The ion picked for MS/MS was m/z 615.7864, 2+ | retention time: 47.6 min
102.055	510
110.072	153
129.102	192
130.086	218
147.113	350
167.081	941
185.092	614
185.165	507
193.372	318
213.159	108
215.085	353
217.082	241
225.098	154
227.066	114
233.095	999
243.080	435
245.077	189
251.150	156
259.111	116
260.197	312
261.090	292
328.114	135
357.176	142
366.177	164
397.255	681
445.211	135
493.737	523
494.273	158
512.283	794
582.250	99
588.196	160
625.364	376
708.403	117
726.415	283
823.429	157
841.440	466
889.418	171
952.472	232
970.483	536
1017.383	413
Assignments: a1 at 102.055; immonium H at 110.072; y1-H2O at 129.102; y1-NH3 at 130.086; y1 at 147.113; internal-DT at 217.082; internal-ED-H2O at 227.066; a2 at 233.095; b2-H2O at 243.080; internal-ED at 245.077; internal-HL at 251.150; y2 at 260.197; b2 at 261.090; internal-LN[Deamidated]H at 366.177; y3 at 397.255; y4-H2O at 494.273; y4 at 512.283; b5-H2O at 588.196; y5 at 625.364; y6-H2O at 708.403; y6 at 726.415; y7-H2O at 823.429; y7 at 841.440; y8-H2O at 952.472; y8 at 970.483
Match: EMEDTLN[Deamidated]HLK - 99%
Chemical formula: C51H83N13O20S
Error: -1.3 ppm
Share of listed intensity explained: 64%
Backbone bonds with an ion: 8 of 9
Source protein: Insulin-like growth factor-binding protein 3 (IGFBP3, P17936)
Order taken from the database: E1-M2

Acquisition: The sample comes from Homo sapiens. Sample details: extract: depleted plasma, basic reversed-phase peptide fraction; fraction: 1. The protease here was trypsin. Which fragmentation method? HCD.